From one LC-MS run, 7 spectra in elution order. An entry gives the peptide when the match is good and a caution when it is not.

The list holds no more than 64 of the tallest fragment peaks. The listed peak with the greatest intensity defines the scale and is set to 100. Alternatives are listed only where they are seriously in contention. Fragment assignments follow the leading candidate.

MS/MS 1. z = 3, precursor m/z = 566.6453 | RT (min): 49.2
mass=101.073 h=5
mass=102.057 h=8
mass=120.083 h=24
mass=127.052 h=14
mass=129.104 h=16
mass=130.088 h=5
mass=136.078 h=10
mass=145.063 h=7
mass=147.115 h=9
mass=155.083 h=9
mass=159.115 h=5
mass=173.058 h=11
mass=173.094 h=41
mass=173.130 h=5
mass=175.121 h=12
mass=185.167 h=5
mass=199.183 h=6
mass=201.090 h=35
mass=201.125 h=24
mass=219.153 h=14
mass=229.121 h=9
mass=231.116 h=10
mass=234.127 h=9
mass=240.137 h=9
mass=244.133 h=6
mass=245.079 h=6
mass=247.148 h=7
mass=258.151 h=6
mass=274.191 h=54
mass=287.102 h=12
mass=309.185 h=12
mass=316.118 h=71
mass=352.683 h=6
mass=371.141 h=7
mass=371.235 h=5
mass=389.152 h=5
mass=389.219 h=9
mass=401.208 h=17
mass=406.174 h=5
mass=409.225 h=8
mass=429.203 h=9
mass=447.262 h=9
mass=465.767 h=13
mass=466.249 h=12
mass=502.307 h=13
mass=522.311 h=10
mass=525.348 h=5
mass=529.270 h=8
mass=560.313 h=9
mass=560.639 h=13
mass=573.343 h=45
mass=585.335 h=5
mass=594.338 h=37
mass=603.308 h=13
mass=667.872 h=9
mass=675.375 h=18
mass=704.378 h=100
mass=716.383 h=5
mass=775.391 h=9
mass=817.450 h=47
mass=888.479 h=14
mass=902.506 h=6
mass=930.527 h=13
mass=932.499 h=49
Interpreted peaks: 147.115 -> y1 +K; 447.262 -> y4 +SNV; 675.375 -> y6 +DI; 902.506 -> y8 +NL; 129.104 -> y1-18; 130.088 -> y1-17; 101.073 -> a1; 120.083 -> imm F; 136.078 -> imm Y
Best hit: QFLDKYNLDISNVK isolated at M+1 (0.70)

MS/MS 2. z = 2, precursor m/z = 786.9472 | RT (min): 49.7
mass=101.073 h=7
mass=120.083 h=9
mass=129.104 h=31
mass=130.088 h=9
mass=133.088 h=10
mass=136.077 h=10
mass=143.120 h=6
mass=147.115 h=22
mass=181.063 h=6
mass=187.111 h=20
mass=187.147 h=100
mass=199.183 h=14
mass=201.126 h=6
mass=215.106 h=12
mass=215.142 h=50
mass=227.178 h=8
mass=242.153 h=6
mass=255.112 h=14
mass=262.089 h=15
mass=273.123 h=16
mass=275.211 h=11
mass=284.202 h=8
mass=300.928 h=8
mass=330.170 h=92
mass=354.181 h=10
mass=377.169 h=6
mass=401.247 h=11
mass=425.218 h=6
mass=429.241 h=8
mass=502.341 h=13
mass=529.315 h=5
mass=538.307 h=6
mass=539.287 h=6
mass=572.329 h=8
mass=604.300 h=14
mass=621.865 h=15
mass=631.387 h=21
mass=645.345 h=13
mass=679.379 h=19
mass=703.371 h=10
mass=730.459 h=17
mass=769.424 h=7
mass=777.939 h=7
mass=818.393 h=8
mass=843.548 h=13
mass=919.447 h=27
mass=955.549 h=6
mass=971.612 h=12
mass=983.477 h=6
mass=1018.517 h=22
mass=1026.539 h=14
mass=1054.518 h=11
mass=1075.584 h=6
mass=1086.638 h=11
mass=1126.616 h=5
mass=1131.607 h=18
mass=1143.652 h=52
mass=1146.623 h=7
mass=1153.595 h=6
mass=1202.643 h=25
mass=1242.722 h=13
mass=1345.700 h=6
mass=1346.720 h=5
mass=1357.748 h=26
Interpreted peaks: 147.115 -> y1 +K; 275.211 -> y2 +K; 502.341 -> y4 +NL; 631.387 -> y5 +E; 730.459 -> y6 +V; 843.548 -> y7 +L; 1086.638 -> y9 +DQ; 1143.652 -> y10 +G; 572.329 -> y10^2; 1242.722 -> y11 +V; 621.865 -> y11^2; 1357.748 -> y12 +D; 679.379 -> y12^2; 215.142 -> b2 +TL; 330.170 -> b3 +D; 429.241 -> b4 +V; 129.104 -> y1-18; 130.088 -> y1-17; 1126.616 -> y10-17; 187.147 -> a2; 401.247 -> a4; 777.939 -> precursor-17^2; 187.111 -> DV-28 internal; 215.106 -> DV internal; 242.153 -> QL internal; 101.073 -> imm Q
Best hit: TLDVGDQLVENLKK isolated at M+1 (0.99)

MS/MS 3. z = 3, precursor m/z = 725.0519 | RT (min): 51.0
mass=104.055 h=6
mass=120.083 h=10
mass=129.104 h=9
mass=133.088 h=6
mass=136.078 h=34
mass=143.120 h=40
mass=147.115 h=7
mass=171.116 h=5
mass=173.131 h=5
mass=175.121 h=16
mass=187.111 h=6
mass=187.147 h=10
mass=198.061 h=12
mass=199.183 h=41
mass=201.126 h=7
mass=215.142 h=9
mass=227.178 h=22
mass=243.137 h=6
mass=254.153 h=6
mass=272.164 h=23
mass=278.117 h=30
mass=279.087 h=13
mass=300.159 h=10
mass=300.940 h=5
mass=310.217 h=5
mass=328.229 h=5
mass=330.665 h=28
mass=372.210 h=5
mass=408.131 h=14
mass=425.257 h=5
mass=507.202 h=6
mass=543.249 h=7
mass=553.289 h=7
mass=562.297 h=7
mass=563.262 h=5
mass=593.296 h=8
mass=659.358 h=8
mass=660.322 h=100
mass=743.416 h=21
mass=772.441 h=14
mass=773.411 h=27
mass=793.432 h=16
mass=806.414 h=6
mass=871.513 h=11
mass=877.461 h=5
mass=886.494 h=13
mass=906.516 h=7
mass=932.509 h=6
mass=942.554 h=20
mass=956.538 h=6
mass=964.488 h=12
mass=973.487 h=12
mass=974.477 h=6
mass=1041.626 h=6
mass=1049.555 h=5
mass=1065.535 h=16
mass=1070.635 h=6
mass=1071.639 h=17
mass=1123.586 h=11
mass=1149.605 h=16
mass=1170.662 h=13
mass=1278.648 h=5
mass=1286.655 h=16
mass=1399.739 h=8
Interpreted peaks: 175.121 -> y1 +R; 563.262 -> y4 +QME; 660.322 -> y5 +P; 330.665 -> y5^2; 773.411 -> y6 +I; 886.494 -> y7 +I; 1049.555 -> y8 +Y; 973.487 -> y16^2; 227.178 -> b2 +LL; 328.229 -> b3 +T; 1123.586 -> b10; 562.297 -> b10^2; 1286.655 -> b11 +Y; 1399.739 -> b12 +I; 964.488 -> y16-18^2; 310.217 -> b3-18; 553.289 -> b10-18^2; 199.183 -> a2; 173.131 -> IS-28 internal; 187.147 -> LT-28 internal; 201.126 -> IS internal; 215.142 -> LT internal; 104.055 -> imm M; 136.078 -> imm Y
Best hit: LLTISNHTNEYIIPQMER isolated at M+1 (0.90)

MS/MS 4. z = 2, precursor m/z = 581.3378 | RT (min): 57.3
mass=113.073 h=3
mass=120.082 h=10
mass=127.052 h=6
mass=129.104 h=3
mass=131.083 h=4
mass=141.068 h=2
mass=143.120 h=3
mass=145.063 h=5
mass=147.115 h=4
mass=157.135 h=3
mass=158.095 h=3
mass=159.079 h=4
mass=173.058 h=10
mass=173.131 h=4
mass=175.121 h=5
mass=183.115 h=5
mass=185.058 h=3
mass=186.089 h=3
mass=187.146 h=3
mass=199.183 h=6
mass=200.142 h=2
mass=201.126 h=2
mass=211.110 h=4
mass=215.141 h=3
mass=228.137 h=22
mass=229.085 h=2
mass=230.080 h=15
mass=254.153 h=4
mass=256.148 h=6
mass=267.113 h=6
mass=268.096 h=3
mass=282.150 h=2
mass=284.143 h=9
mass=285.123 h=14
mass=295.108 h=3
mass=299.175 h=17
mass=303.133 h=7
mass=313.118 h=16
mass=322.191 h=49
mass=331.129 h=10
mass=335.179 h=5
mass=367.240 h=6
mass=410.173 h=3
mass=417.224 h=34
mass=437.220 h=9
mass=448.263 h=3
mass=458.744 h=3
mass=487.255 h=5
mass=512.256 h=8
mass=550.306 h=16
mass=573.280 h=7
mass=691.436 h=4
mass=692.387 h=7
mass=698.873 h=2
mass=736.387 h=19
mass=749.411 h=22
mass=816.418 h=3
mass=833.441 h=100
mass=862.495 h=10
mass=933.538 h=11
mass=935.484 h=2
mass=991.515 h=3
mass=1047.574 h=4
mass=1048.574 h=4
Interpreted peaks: 147.115 -> y1 +K; 335.179 -> y3 +GM; 448.263 -> y4 +L; 692.387 -> y6 +PF; 749.411 -> y7 +G; 862.495 -> y8 +L; 933.538 -> y9 +A; 1047.574 -> y10 +N; 228.137 -> b2 +IN; 299.175 -> b3 +A; 129.104 -> y1-18; 211.110 -> b2-17; 282.150 -> b3-17; 200.142 -> a2; 120.082 -> imm F; 1048.574 -> y10 iso1
Best hit: INALGPFLGMK isolated at M+1 (0.99)

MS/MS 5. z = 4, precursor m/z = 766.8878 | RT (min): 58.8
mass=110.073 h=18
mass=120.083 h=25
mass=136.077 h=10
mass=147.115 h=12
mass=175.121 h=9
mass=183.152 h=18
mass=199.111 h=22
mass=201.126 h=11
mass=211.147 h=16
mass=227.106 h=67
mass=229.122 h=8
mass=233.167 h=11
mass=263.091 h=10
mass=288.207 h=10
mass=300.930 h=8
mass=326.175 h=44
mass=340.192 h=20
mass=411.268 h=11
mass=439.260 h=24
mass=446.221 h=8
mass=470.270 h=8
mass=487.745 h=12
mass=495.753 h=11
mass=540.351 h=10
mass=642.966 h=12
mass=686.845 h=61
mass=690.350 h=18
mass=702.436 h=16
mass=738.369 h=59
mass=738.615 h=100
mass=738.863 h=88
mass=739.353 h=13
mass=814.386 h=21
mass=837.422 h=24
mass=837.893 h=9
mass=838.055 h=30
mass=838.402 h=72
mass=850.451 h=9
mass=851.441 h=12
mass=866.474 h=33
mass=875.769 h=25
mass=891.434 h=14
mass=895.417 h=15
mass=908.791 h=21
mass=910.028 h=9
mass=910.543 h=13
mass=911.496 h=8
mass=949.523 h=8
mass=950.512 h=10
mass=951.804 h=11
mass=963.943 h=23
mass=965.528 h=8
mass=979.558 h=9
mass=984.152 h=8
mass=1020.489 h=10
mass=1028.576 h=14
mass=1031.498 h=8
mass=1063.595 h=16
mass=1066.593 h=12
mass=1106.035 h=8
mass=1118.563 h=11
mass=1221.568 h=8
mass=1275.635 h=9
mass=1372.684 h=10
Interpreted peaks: 175.121 -> y1 +R; 288.207 -> y2 +I; 690.350 -> y6; 837.422 -> y7 +F; 487.745 -> y8^2 +H; 1031.498 -> y9 +G; 1275.635 -> y11 +PF; 1372.684 -> y12 +P; 686.845 -> y12^2; 837.893 -> y15^2 +MGN; 895.417 -> y16^2 +D; 963.943 -> y17^2 +H; 642.966 -> y17^3; 1020.489 -> y18^2 +L; 814.386 -> y22^3; 875.769 -> y24^3 +LA; 908.791 -> y25^3 +V; 951.804 -> y26^3 +E; 984.152 -> y27^3 +P; 738.369 -> y27^4; 211.147 -> b2 +IP; 340.192 -> b3 +E; 439.260 -> b4 +V; 183.152 -> a2; 411.268 -> a4; 326.175 -> PEV internal; 110.073 -> imm H; 120.083 -> imm F; 738.615 -> y27^4 iso1; 738.863 -> y27^4 iso2
Best hit: IPEVLAC[Carbamidomethyl]AGLLHDMGNPPFGHFGEESIR isolated at M+1 (0.99)

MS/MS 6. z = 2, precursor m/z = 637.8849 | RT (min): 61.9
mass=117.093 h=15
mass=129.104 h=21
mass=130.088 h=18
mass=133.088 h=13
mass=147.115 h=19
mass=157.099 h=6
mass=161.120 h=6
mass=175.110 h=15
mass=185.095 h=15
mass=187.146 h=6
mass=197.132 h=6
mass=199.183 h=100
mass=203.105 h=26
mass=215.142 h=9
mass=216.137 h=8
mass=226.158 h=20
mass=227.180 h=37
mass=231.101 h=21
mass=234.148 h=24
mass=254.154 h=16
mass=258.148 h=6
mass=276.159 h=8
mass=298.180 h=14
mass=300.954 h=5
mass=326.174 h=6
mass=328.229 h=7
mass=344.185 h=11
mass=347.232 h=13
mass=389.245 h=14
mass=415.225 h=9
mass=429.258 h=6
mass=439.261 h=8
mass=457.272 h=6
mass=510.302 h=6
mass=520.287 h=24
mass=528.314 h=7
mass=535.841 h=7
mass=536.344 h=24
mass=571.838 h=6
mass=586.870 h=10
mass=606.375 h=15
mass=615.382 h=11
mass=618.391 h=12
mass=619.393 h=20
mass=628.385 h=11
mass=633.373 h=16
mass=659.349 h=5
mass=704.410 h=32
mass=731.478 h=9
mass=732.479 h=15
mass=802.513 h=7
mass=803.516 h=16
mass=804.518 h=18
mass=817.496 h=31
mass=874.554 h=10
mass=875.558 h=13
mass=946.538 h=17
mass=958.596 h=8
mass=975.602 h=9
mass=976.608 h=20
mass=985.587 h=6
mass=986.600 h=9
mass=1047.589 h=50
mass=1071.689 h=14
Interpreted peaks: 147.115 -> y1 +K; 276.159 -> y2 +E; 389.245 -> y3 +L; 520.287 -> y4 +M; 633.373 -> y5 +I; 704.410 -> y6 +A; 817.496 -> y7 +L; 946.538 -> y8 +E; 1047.589 -> y9 +T; 227.180 -> b2 +LL; 328.229 -> b3 +T; 457.272 -> b4 +E; 129.104 -> y1-18; 130.088 -> y1-17; 258.148 -> y2-18; 571.838 -> y10-18^2; 439.261 -> b4-18; 199.183 -> a2; 187.146 -> LT-28 internal; 197.132 -> LT-18 internal; 203.105 -> TE-28 internal; 215.142 -> LT internal; 231.101 -> TE internal; 326.174 -> LTE-18 internal; 344.185 -> LTE internal; 415.225 -> TELA internal; 429.258 -> LAIM internal
Best hit: LLTELAIMLEK isolated at M+1 (0.99)

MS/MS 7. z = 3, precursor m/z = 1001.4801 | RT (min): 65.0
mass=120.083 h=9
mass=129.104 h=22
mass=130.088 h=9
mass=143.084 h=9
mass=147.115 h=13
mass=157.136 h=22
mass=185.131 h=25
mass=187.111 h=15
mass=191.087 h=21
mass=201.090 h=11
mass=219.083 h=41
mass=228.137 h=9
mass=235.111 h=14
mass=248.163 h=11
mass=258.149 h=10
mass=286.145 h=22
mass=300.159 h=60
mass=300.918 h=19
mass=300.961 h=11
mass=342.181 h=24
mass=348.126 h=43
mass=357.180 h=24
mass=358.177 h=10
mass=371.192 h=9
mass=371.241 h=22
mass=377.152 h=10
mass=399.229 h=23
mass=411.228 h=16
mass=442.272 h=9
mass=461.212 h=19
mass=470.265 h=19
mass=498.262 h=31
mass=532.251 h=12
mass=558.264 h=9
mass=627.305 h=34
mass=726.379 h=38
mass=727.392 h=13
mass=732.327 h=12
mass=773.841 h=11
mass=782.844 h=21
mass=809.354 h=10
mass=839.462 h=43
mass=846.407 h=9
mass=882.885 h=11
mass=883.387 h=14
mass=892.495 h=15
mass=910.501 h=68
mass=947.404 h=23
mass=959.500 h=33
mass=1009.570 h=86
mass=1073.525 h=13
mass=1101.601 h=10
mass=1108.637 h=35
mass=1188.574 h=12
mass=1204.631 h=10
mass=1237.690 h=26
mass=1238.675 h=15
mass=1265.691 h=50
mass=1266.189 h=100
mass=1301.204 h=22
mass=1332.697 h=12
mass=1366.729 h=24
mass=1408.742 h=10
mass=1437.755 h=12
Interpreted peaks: 147.115 -> y1 +K; 248.163 -> y2 +T; 411.228 -> y3 +Y; 498.262 -> y4 +S; 627.305 -> y5 +E; 726.379 -> y6 +V; 839.462 -> y7 +L; 910.501 -> y8 +A; 1009.570 -> y9 +V; 1108.637 -> y10 +V; 1237.690 -> y11 +E; 1366.729 -> y12 +E; 1437.755 -> y13 +A; 219.083 -> b2 +M[Oxidation]A; 348.126 -> b3 +E; 461.212 -> b4 +L; 532.251 -> b5 +A; 846.407 -> b8 +DKA; 959.500 -> b9 +I; 1188.574 -> b11 +ND; 732.327 -> b13^2 +C[Carbamidomethyl]D; 782.844 -> b14^2 +T; 882.885 -> b16^2 +AE; 947.404 -> b17^2 +E; 129.104 -> y1-18; 130.088 -> y1-17; 892.495 -> y8-18; 773.841 -> b14-18^2; 809.354 -> b15-18^2; 191.087 -> a2; 157.136 -> LA-28 internal; 185.131 -> LA internal; 201.090 -> AE internal; 228.137 -> IN internal; 300.159 -> LAD internal; 399.229 -> EVVA internal; 883.387 -> b16^2 iso1
Best hit: M[Oxidation]AELADKAINDC[Carbamidomethyl]DTAEEVVALVESYTK isolated at M+1 (0.99)

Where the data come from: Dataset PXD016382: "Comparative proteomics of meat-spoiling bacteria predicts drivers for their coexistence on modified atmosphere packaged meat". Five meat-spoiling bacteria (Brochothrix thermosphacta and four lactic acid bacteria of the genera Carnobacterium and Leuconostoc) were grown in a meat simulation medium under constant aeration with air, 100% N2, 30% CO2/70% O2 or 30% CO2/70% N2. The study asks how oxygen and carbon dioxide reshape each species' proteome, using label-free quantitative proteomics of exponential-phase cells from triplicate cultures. Sample details: material: bacterial cells; medium: meat simulation medium; time: exponential growth phase. The proteins had been digested by trypsin. Acquired on Q Exactive HF-X with HCD.